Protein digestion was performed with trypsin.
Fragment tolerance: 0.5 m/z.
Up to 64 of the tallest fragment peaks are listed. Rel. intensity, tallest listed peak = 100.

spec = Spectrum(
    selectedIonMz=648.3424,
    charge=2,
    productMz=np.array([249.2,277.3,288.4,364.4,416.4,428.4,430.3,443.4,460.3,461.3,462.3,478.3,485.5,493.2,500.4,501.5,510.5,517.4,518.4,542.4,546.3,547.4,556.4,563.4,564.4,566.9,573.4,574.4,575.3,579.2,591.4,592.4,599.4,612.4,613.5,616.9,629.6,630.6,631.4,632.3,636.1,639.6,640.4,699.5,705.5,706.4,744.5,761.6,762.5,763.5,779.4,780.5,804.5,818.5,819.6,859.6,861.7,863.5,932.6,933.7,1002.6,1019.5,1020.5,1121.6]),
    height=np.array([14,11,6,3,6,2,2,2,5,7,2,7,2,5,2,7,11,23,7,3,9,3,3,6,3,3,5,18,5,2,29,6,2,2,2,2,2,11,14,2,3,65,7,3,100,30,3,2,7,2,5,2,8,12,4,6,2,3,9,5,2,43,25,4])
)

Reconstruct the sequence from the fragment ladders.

For the precursor at m/z 648.3424 in charge state 2+, the neutral mass is 1294.670 Da.

y-ion series, C-terminus onward, starting at 19.018 (water plus a proton):
y2 288.4: +269.4 = perhaps L/I + R (order unknown)
y3 416.4: +128.0 = K/Q
y4 517.4: +101.0 = T
y6 705.5: +188.1 = perhaps G + M, or S + T (order unknown)
y7 818.5: +113.0 = L/I
y8 932.6: +114.1 = N
y9 1019.5: +86.9 = S
From the final y ion to the whole peptide (MH+): 276.2 = perhaps E + F, or E + M(+15.99), or L/I + Y (order unknown)

Reading the b ions from the N-terminus, with a proton (1.007) as the start:
b2 277.3: +276.3 = perhaps E + F, or E + M(+15.99), or L/I + Y (order unknown)
b3 364.4: +87.1 = S
b4 478.3: +113.9 = N
b5 591.4: +113.1 = L/I
b7 779.4: +188.0 = perhaps G + M, or S + T (order unknown)
b ion 1121.6: +342.2 = perhaps R + W (order unknown)
Beyond the last b ion, up to the whole peptide (MH+, less water): 156.1 = R

Given the precursor mass, the b ion at 1121.6 and the y ion at 288.4 break bonds that are 113.3 apart: L/I

Reading, N- to C-terminus: (276.3 Da)SNL(188.0 Da)T(K/Q)LR (unresolved stretches are given as masses). L = Leu or Ile.

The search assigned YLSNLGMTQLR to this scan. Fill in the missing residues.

The gap of 276.3 is YL, calculated 276.147.
The gap of 188.0 is GM, calculated 188.062.
The whole peptide comes to 1294.670 Da, against 1294.670 measured.

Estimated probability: 99%
Interpreted peaks: y2 = 288.4; y3 = 416.4; y4 = 517.4; y6 = 705.5; y7 = 818.5; y8 = 932.6; y9 = 1019.5; y9(2+) = 510.5; y10(2+) = 566.9; b2 = 277.3; b3 = 364.4; b4 = 478.3; b5 = 591.4; b7 = 779.4; b10 = 1121.6; y4-NH3 = 500.4; y9-NH3 = 1002.6; b4-H2O = 460.3; b4-NH3 = 461.3; b5-H2O = 573.4; b5-NH3 = 574.4; b7-NH3 = 762.5; b8-NH3 = 863.5; a2 = 249.2; a5 = 563.4; b6-NH3 or y5-NH3 = 631.4; precursor-H2O(2+) = 639.6; b4-NH3 isotope = 462.3; y4 isotope = 518.4; b5-NH3 isotope = 575.3; b5 isotope = 592.4; y6 isotope = 706.4; b7-NH3 isotope = 763.5; b7 isotope = 780.5; y7 isotope = 819.6; y8 isotope = 933.7; y9 isotope = 1020.5